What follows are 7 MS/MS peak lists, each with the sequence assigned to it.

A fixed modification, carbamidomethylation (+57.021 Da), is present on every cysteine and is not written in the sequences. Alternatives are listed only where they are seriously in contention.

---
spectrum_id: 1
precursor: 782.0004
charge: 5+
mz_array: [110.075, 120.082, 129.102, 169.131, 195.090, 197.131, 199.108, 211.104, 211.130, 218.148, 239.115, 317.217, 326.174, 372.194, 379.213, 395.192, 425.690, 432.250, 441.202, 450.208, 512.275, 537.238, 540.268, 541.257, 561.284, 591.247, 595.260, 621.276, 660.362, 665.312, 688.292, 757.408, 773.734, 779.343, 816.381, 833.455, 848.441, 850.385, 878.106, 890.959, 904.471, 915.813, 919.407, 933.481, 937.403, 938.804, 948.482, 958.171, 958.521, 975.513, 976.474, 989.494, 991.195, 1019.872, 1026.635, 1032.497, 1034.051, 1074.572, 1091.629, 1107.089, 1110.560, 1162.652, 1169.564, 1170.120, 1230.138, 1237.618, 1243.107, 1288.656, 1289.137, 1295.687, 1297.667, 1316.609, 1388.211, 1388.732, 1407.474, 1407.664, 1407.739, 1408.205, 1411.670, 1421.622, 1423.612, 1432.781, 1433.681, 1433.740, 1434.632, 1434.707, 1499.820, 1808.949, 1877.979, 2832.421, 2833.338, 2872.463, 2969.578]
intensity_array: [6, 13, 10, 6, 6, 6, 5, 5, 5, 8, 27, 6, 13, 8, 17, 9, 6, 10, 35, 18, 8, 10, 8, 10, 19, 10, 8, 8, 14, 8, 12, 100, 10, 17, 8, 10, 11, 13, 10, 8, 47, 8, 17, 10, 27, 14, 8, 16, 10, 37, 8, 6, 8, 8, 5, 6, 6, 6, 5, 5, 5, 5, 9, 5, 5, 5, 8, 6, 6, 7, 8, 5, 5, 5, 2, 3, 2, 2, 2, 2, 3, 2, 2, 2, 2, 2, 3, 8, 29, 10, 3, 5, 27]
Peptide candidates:
  HTPNSQNASPPPSGHDVPRPQSPVFLSVAFPVEDVAK - confident
Marked peaks: {"757.408": "y(7)", "904.471": "y(8)", "975.513": "y(9)", "239.115": "b(2)", "937.403": "b(9)", "2969.578": "y(28)", "561.284": "y(5)", "450.208": "b(4)", "779.343": "b(7)", "379.213": "y(7)++", "919.407": "b(9)-H2O", "958.171": "y(27)+++", "660.362": "y(6)", "850.385": "b(8)", "120.082": "immonium F", "129.102": "y(1)-H2O", "432.250": "y(4)", "2832.421": "b(27)", "537.238": "b(5)", "878.106": "b(25)+++", "665.312": "b(6)", "218.148": "y(2)", "540.268": "int. PVEDV", "1243.107": "b(24)++", "317.217": "y(3)", "425.690": "b(8)++", "1074.572": "y(10)", "199.108": "int. TP", "1388.211": "y(26)++", "2872.463": "y(27)", "1407.664": "b(27)-H2O++", "1408.205": "b(27)-NH3++"}

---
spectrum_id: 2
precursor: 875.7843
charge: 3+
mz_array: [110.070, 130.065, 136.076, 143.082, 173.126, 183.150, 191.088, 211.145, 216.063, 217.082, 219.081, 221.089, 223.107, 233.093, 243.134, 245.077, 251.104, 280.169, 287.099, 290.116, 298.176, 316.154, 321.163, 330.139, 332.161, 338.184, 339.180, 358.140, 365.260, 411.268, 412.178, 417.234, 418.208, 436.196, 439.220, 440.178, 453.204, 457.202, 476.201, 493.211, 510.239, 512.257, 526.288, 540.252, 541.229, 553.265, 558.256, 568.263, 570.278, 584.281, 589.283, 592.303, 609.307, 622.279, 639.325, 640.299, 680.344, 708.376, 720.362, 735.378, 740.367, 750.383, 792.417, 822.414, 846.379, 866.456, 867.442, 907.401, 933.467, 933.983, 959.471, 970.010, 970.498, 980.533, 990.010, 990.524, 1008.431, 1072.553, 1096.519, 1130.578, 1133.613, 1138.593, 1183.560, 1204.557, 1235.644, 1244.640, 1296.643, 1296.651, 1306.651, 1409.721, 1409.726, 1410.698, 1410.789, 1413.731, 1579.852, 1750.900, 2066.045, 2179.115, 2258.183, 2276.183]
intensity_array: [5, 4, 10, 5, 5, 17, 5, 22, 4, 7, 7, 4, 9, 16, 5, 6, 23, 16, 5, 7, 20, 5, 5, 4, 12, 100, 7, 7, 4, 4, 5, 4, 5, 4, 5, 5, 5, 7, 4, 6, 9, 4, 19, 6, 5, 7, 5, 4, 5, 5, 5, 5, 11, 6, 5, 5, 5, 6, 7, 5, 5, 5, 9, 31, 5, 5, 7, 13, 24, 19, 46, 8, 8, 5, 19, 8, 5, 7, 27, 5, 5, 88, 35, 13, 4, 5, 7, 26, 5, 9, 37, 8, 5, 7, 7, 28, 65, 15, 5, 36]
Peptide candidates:
  YSVPLSIDGNAVLLSHHNVVGDYR - confident
Marked peaks: {"338.184": "y(2)", "1138.593": "y(21)++", "2066.045": "y(19)", "959.471": "y(8)", "1409.726": "y(12)", "2276.183": "y(21)", "1183.560": "y(10)", "822.414": "y(7)", "1750.900": "y(16)", "1096.519": "y(9)", "933.467": "y(17)++", "251.104": "b(2)", "211.145": "int. PL", "298.176": "int. PLS", "990.010": "y(18)++", "526.288": "int. PLSID", "183.150": "int. PL-CO", "233.093": "b(2)-H2O", "280.169": "int. PLS-H2O", "2179.115": "y(20)", "332.161": "b(3)-H2O", "609.307": "y(5)", "136.076": "immonium Y", "510.239": "y(4)", "792.417": "y(22)+++", "223.107": "a(2)", "1579.852": "y(14)", "867.442": "y(16)-NH3++", "1296.643": "y(11)", "540.252": "y(9)-NH3++", "708.376": "y(6)", "493.211": "y(4)-NH3", "287.099": "int. DGN", "453.204": "y(3)", "110.070": "immonium H", "2258.183": "y(21)-H2O", "476.201": "int. SHHN"}

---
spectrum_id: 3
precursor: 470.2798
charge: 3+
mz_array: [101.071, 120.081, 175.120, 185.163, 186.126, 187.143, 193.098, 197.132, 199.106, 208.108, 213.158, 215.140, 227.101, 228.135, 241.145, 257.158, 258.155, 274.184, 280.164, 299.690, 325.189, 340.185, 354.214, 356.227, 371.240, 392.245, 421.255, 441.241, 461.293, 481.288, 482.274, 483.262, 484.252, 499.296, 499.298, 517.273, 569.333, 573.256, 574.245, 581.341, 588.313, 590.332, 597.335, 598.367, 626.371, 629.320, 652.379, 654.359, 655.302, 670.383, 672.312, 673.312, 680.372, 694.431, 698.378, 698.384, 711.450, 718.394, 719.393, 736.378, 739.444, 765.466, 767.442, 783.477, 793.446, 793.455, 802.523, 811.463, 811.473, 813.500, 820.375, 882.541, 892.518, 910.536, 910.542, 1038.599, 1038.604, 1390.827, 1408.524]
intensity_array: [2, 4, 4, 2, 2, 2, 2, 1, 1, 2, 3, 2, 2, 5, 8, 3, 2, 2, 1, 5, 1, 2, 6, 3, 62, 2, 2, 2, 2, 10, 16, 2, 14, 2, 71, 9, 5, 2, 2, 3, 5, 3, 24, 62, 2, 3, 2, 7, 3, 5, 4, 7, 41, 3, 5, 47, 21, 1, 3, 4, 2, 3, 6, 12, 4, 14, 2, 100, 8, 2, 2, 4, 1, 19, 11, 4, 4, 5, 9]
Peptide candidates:
  TRPELTLVQPVR - confident
Marked peaks: {"811.463": "b(7)", "499.298": "y(4)", "371.240": "y(3)", "598.367": "y(5)", "698.384": "b(6)", "680.372": "b(6)-H2O", "597.335": "b(5)", "711.450": "y(6)", "910.536": "b(8)", "482.274": "y(4)-NH3", "484.252": "b(4)", "793.455": "b(7)-H2O", "481.288": "y(4)-H2O", "354.214": "y(3)-NH3", "228.135": "int. VQ", "670.383": "a(6)", "299.690": "y(5)++", "882.541": "a(8)", "1038.599": "b(9)", "175.120": "y(1)", "581.341": "y(5)-NH3", "356.227": "y(6)++", "213.158": "int. LV", "257.158": "y(2)-NH3", "694.431": "y(6)-NH3", "215.140": "int. LT", "274.184": "y(2)", "258.155": "b(2)", "340.185": "int. PEL", "101.071": "immonium Q", "185.163": "int. LV-CO", "227.101": "int. PE", "186.126": "y(3)++", "187.143": "int. LT-CO", "325.189": "int. VQP", "892.518": "b(8)-H2O", "199.106": "int. PE-CO"}

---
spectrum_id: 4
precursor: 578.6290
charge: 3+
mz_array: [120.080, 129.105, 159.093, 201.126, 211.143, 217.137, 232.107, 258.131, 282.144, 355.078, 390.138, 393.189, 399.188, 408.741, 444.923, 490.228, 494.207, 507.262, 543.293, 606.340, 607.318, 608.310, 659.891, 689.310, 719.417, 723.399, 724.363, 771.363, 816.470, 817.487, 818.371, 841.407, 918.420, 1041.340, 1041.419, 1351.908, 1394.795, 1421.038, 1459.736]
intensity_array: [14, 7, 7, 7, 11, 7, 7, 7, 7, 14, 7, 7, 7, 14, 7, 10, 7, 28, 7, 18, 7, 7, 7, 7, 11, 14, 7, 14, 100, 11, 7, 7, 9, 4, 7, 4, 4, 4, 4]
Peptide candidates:
  TQCVPANFPLVFNAR - probable
Marked peaks: {"816.470": "y(7)", "507.262": "y(4)", "606.340": "y(5)", "120.080": "immonium F", "408.741": "y(7)++", "719.417": "y(6)", "211.143": "int. PL", "918.420": "b(8)", "390.138": "b(3)"}

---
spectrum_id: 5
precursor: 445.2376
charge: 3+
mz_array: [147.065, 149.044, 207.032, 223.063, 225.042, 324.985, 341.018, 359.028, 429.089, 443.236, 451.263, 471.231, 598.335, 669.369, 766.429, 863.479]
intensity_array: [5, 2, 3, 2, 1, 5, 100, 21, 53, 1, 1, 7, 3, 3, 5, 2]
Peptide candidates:
  REGQPPAFYLR - probable
Marked peaks: {"471.231": "b(4)", "766.429": "y(6)", "598.335": "y(4)", "669.369": "y(5)", "863.479": "y(7)", "443.236": "a(4)", "451.263": "y(3)"}

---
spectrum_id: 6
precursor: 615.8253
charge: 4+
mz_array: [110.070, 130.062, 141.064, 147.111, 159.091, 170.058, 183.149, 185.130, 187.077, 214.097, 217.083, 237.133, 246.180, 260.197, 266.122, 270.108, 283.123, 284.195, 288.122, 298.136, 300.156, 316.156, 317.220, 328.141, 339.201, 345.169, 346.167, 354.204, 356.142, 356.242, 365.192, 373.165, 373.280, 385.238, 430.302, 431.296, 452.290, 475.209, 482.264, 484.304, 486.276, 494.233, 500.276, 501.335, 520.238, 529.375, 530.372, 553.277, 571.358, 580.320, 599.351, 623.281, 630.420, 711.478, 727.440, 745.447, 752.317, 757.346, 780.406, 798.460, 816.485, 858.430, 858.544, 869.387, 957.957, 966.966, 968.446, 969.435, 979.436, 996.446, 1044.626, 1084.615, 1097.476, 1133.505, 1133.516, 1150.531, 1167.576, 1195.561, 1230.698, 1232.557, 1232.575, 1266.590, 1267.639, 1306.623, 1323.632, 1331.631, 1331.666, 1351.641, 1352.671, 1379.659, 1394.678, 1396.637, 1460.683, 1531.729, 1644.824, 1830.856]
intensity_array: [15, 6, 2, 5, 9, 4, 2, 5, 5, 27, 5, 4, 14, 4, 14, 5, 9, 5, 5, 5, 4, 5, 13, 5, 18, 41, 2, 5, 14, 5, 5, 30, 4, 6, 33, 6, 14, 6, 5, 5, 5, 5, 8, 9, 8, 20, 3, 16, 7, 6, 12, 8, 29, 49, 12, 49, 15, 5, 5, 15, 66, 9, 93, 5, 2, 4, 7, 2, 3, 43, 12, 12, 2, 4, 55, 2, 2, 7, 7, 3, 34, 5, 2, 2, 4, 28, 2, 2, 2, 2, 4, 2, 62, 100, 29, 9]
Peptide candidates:
  HQVEEEPFHVVEALADTVLAVK - confident
Marked peaks: {"1531.729": "b(13)", "816.485": "y(8)", "1460.683": "b(12)", "745.447": "y(7)", "996.446": "b(8)", "1232.575": "b(10)", "430.302": "y(4)", "630.420": "y(6)", "1644.824": "b(14)", "1331.631": "b(11)", "529.375": "y(5)", "752.317": "b(6)", "798.460": "y(8)-H2O", "110.070": "immonium H", "266.122": "b(2)", "246.180": "y(2)", "317.220": "y(3)", "727.440": "y(7)-H2O", "1830.856": "b(16)", "858.430": "b(15)++", "623.281": "b(5)", "968.446": "a(8)", "365.192": "b(3)", "147.111": "y(1)", "185.130": "int. AL", "757.346": "b(13)-H2O++", "288.122": "int. ADT", "494.233": "b(4)", "217.083": "int. DT", "270.108": "int. ADT-H2O", "284.195": "int. VLA", "237.133": "int. HV", "300.156": "int. VEA", "1133.505": "b(9)", "957.957": "b(17)-NH3++"}

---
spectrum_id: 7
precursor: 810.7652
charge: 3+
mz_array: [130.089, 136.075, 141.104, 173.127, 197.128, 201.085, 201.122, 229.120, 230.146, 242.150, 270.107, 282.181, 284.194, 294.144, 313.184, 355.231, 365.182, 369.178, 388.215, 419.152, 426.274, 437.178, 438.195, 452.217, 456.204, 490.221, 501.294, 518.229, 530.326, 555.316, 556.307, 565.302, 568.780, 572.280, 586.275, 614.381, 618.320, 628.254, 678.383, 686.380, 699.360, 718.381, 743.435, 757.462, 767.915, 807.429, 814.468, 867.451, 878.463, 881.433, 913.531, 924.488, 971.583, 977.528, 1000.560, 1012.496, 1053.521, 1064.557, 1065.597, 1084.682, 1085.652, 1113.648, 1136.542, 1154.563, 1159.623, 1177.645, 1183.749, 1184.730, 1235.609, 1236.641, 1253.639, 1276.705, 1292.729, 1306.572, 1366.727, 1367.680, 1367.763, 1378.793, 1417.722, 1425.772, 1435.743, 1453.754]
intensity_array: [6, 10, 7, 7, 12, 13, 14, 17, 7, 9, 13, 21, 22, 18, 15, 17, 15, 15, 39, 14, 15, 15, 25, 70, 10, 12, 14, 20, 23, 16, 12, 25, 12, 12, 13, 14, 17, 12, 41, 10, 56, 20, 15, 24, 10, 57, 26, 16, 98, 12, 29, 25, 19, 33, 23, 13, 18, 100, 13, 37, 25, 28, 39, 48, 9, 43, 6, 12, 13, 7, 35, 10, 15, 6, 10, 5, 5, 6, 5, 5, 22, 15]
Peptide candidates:
  LGLAAEGSPAGETVISVAELISAM(ox)K - confident
Marked peaks: {"1064.557": "y(10)", "878.463": "y(8)", "452.217": "y(4)", "807.429": "y(7)", "699.360": "b(8)", "1154.563": "b(13)", "1177.645": "y(11)", "678.383": "y(6)", "1136.542": "b(13)-H2O", "388.215": "y(4)-CH4SO", "1253.639": "b(14)", "977.528": "y(9)", "913.531": "y(9)-CH4SO", "1113.648": "y(11)-CH4SO", "814.468": "y(8)-CH4SO", "924.488": "b(11)", "565.302": "y(5)", "1000.560": "y(10)-CH4SO", "284.194": "b(3)", "1435.743": "b(16)-H2O", "294.144": "y(2)", "1053.521": "b(12)", "355.231": "b(4)", "555.316": "b(6)", "867.451": "b(10)", "313.184": "int. GLAA", "365.182": "y(3)", "426.274": "b(5)", "1453.754": "b(16)", "201.122": "int. TV", "614.381": "y(6)-CH4SO", "1235.609": "b(14)-H2O", "201.085": "int. AE", "456.204": "int. PAGET", "1276.705": "y(12)", "1366.727": "b(15)", "242.150": "int. GLA", "1159.623": "y(11)-H2O", "173.127": "int. TV-CO"}

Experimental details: Species sampled: Sus scrofa domesticus. Sample details: material: spermatozoa. Digestion protease: trypsin. MS used: TripleTOF 5600.